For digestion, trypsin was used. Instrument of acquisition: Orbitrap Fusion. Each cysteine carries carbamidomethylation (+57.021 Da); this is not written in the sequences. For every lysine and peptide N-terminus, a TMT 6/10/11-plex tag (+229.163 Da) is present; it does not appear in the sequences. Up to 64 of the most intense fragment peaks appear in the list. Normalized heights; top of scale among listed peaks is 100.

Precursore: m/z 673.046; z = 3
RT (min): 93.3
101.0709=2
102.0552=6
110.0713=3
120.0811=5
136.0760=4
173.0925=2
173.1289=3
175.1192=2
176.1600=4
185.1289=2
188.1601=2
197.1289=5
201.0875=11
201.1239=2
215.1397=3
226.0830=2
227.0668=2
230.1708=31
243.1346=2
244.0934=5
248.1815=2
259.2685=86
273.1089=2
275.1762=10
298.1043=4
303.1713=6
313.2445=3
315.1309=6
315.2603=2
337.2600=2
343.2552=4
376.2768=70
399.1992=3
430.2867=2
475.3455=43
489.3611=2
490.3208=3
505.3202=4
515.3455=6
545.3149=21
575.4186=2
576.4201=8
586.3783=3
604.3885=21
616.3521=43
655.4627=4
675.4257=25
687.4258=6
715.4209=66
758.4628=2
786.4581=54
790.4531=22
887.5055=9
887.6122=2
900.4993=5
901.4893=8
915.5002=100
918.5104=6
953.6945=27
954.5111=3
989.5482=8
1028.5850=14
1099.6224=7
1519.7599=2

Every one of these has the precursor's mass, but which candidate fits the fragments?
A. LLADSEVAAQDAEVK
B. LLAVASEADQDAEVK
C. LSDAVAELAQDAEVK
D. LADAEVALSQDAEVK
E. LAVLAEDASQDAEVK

It's C: LSDAVAELAQDAEVK. Matches among the b and y ions: 10 for A, 8 for B, 16 for C, 8 for D and 8 for E.

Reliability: firm
Peak identities:
immonium Q 101.0709
immonium E 102.0552
int. AE-28 173.0925
int. LA 185.1289
int. AE 201.0875
int. EL-28 215.1397
cleaved tag 230.1708
int. EL 243.1346
int. QD 244.0934
int. AQD 315.1309
a1 315.2603
b1 343.2552
y1 376.2768
b2 430.2867
y2 475.3455
b3 545.3149
y3-18 586.3783
y3 604.3885
b4 616.3521
y4 675.4257
a5 687.4258
b5 715.4209
a6 758.4628
b6 786.4581
y5 790.4531
a7 887.5055
y6-18 900.4993
y6-17 901.4893
b7 915.5002
y6 918.5104
y7 989.5482
b8 1028.5850
b9 1099.6224